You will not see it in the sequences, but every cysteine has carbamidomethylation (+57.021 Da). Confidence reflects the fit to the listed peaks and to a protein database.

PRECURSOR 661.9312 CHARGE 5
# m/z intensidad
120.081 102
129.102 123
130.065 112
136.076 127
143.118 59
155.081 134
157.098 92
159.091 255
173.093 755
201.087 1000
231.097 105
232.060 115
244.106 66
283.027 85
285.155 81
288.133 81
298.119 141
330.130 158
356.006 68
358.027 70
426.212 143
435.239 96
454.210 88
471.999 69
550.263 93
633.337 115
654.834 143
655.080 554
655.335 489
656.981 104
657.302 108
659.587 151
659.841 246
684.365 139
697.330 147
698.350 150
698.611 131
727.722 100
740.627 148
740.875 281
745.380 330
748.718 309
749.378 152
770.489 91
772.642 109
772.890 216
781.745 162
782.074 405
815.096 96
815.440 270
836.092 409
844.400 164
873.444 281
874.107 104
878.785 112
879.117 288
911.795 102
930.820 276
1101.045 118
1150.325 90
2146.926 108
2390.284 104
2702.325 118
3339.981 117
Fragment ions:
mz,ion
120.08,imm F
136.08,imm Y
159.09,imm W
173.09,a_2
201.09,b_2
285.16,internal GVQ
330.13,b_3
435.24,y_3
550.26,y_4
633.34,y_5-CH4SO
697.33,y_5
748.72,y_19^3
781.75,y_20^3
782.07,y_20^3 iso1
836.09,y_21^3
844.40,y_6
878.79,y_22^3
879.12,y_22^3 iso1
911.80,y_23^3
930.82,y_24^3
Suggested sequence: AEEWGVQYVETSAKTRANVDKVFFDLM(ox)R, probability 90%
Formula: C147H225N39O46S
Precursor mass error: +0.3 ppm
Share of listed intensity explained: 44%
Backbone bonds with an ion: 12 of 27
Protein's organism: Homo sapiens
Order not shown by the fragments: A1-E2, E10-V22, L26-R28

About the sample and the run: The sample under study is from Homo sapiens. enzyme=trypsin. The technique used to fragment the peptides was HCD.